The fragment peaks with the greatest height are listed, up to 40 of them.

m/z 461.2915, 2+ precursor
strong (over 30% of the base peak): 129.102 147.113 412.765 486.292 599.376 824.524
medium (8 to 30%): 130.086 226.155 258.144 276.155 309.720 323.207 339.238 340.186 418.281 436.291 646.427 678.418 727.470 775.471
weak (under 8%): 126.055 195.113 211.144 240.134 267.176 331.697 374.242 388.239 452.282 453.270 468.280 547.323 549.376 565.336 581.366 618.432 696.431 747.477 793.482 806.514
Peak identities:
mz,ion
147.11,y1
276.16,y2
486.29,y4
599.38,y5
727.47,y6
824.52,y7
412.77,y7^2+
195.11,b2
323.21,b3
436.29,b4
267.18,b5^2+
646.43,b6
775.47,b7
388.24,b7^2+
129.10,y1-18
130.09,y1-17
258.14,y2-18
468.28,y4-18
581.37,y5-18
806.51,y7-18
418.28,b4-18
618.43,a6
747.48,a7
452.28,precursor-18^2+
211.14,int(LP)
226.16,int(PK)
339.24,int(PKL)
340.19,int(PLE)
453.27,int(LPLE)
549.38,int(PKLPL)
678.42,int(PKLPLE)
Candidate peptides:
#1 PPKLPLEK [99%]
Modifications: none | Monoisotopic mass: 920.5695 Da | Error: -1.1 ppm | Explained intensity: 92% | Cleavages seen: 7 of 7 | Residues the ladder does not order: none

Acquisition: Sample details: run type: standard. Acquired with HCD fragmentation. No biological sample was used; the peptides were synthesised.